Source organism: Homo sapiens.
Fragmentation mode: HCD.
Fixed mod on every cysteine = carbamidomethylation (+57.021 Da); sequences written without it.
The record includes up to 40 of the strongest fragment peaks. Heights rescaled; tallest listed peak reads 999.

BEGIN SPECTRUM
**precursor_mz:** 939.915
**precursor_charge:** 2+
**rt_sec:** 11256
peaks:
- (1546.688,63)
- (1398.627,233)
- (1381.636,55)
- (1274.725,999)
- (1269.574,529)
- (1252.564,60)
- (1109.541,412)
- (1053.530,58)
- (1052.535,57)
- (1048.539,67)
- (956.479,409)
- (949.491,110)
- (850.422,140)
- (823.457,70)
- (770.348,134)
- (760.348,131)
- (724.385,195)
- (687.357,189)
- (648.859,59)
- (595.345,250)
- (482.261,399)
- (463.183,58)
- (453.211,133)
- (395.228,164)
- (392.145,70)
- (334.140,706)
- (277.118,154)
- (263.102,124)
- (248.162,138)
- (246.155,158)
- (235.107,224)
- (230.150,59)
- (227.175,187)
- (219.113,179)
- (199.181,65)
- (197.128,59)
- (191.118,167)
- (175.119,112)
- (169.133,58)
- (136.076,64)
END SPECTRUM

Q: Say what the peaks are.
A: 248.162 is y2; 395.228 is y3; 482.261 is y4; 595.345 is y5; 724.385 is y6; 823.457 is y7; 1052.535 is y9; 1109.541 is y10; 1269.574 is y11; 1398.627 is y12; 219.113 is b2; 334.140 is b3; 230.150 is y2-H2O; 1252.564 is y11-NH3; 191.118 is a2; 235.107 is int SF; 263.102 is int DF; 277.118 is int FE; 392.145 is int DFE; 463.183 is int ADFE; 1053.530 is y9 isotope

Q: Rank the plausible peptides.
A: FADFECGNDVELSFTK
Probability correct: 0.99

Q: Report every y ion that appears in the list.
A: y2, y3, y4, y5, y6, y7, y9, y10, y11 and y12.

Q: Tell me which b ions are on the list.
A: b2 and b3.

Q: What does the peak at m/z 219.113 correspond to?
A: At m/z 219.113: b2, corresponding to the first 2 residues (FA), charge 1+.